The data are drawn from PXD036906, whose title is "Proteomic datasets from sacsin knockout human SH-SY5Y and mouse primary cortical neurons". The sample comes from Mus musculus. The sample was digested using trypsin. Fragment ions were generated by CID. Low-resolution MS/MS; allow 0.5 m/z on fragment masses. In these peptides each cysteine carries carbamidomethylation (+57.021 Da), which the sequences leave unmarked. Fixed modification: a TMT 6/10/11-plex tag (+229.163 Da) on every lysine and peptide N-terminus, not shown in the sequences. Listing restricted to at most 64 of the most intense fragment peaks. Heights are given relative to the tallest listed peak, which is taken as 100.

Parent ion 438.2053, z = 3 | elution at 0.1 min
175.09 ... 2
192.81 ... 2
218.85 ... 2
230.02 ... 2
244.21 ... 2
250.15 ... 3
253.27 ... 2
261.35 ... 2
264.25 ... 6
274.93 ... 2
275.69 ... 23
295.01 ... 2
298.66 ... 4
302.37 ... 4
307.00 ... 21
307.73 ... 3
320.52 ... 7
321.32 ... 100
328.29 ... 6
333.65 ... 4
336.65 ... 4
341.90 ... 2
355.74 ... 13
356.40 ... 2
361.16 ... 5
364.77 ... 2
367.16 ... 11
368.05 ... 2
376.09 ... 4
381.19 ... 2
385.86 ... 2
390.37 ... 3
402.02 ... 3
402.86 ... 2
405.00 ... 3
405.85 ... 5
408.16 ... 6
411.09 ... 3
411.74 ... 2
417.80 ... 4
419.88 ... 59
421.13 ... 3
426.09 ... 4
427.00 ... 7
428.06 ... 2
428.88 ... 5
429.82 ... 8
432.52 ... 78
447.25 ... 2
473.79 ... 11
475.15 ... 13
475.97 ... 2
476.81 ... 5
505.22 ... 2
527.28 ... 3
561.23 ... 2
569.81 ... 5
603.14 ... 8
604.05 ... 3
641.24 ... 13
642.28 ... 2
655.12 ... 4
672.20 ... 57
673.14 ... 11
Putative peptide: HCNS(-h2o)QNGER
How sure: fairly confident, 90%
PTMs: dehydration on S4; Calculated mass: 1311.5941 Da; Error: -0.0 ppm; Intensity explained: 67%; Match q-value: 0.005; Protein match: Cytosolic acyl coenzyme A thioester hydrolase (Acot7, Q91V12); Location: 92-100
Fragment matches:
175.09 ... 2 = y1
192.81 ... 2 = none
218.85 ... 2 = none
230.02 ... 2 = none
244.21 ... 2 = none
250.15 ... 3 = none
253.27 ... 2 = none
261.35 ... 2 = none
264.25 ... 6 = none
274.93 ... 2 = none
275.69 ... 23 = none
295.01 ... 2 = none
298.66 ... 4 = none
302.37 ... 4 = none
307.00 ... 21 = none
307.73 ... 3 = none
320.52 ... 7 = none
321.32 ... 100 = b3(2+)
328.29 ... 6 = none
333.65 ... 4 = none
336.65 ... 4 = none
341.90 ... 2 = none
355.74 ... 13 = b4(2+)
356.40 ... 2 = none
361.16 ... 5 = y3
364.77 ... 2 = none
367.16 ... 11 = b1
368.05 ... 2 = b1 iso1
376.09 ... 4 = none
381.19 ... 2 = none
385.86 ... 2 = none
390.37 ... 3 = none
402.02 ... 3 = none
402.86 ... 2 = none
405.00 ... 3 = none
405.85 ... 5 = none
408.16 ... 6 = none
411.09 ... 3 = none
411.74 ... 2 = none
417.80 ... 4 = none
419.88 ... 59 = b5(2+)
421.13 ... 3 = none
426.09 ... 4 = none
427.00 ... 7 = none
428.06 ... 2 = none
428.88 ... 5 = none
429.82 ... 8 = none
432.52 ... 78 = precursor-H2O(3+)
447.25 ... 2 = none
473.79 ... 11 = y8(2+)
475.15 ... 13 = y4
475.97 ... 2 = y4 iso1
476.81 ... 5 = none
505.22 ... 2 = none
527.28 ... 3 = b2
561.23 ... 2 = none
569.81 ... 5 = none
603.14 ... 8 = y5
604.05 ... 3 = y5 iso1
641.24 ... 13 = b3
642.28 ... 2 = b3 iso1
655.12 ... 4 = none
672.20 ... 57 = y6
673.14 ... 11 = y6 iso1